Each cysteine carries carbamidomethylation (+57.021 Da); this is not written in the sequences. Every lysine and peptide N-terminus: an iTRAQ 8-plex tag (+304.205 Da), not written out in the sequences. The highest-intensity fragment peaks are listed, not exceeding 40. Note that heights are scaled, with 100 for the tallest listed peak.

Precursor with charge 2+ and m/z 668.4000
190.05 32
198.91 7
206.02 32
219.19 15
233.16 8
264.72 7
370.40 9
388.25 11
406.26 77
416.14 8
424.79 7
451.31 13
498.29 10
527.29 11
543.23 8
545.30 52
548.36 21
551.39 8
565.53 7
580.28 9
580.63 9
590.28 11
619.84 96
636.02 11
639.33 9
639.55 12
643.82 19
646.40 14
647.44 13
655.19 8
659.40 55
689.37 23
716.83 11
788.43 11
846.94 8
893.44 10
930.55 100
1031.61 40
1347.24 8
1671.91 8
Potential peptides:
  TPADVPK (0.90)
PTMs: only the fixed ones; Theoretical neutral mass: 1334.8019 Da; Matched intensity: 38%; Bond coverage: 4 of 6; From protein: Mitochondrial phosphate carrier protein (PTTT1_LOCUS47326, A0A8J9SF90); Taxon: Phaeodactylum tricornutum; Order taken from the database: P2-D4
Ions assigned:
| m/z | ion |
|---|---|
| 406.26 | b1 |
| 451.31 | y1 |
| 548.36 | y2 |
| 647.44 | y3 |
| 659.40 | precursor-18(2+) |
| 689.37 | b4 |
| 788.43 | b5 |
| 930.55 | y6 |

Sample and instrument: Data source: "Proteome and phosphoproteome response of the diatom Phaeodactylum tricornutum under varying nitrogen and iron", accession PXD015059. The sample is from Phaeodactylum tricornutum. The diatom Phaeodactylum tricornutum was grown under varying iron levels over a diel cycle, or under short-term nitrogen changes with different nitrogen sources. The proteome and phosphoproteome were profiled with iTRAQ labelling to find phosphorylation changes tied to nutrient status. Sample conditions: material: cells. The digesting enzyme was trypsin. The spectra were recorded on LTQ Orbitrap Velos.